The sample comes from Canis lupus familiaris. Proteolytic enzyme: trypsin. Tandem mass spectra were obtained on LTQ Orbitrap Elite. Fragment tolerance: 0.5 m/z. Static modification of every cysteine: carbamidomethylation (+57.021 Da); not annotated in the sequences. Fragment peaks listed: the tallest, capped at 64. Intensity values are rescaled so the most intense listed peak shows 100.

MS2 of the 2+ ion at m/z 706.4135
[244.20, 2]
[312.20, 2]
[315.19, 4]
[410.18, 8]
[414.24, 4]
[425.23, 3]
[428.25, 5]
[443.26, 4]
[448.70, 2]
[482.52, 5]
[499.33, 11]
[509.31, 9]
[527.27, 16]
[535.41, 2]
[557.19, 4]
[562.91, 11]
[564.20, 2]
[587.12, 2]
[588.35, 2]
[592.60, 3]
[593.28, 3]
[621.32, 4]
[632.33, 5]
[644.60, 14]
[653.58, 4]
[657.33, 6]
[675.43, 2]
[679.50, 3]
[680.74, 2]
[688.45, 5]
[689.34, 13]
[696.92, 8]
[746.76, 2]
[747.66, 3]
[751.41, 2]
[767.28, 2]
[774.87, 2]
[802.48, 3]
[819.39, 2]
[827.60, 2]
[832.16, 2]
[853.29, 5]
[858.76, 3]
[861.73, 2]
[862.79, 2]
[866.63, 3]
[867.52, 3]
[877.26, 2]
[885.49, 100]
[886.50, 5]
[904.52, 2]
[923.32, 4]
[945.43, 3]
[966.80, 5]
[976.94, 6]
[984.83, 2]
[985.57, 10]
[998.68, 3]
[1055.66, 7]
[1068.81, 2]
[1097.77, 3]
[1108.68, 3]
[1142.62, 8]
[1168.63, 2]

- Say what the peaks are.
  315.19 -> y3 +PAK; 428.25 -> y4 +L; 885.49 -> y9; 443.26 -> y9²⁺; 998.68 -> y10 +L; 1055.66 -> y11 +G; 1142.62 -> y12 +S; 621.32 -> y13²⁺ +V; 414.24 -> b5; 527.27 -> b6 +L; 410.18 -> y4-H2O; 562.91 -> y12-H2O²⁺; 509.31 -> b6-H2O; 499.33 -> a6; 886.50 -> y9+i

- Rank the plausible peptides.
  LGVSGLPATTSLPAK [confident]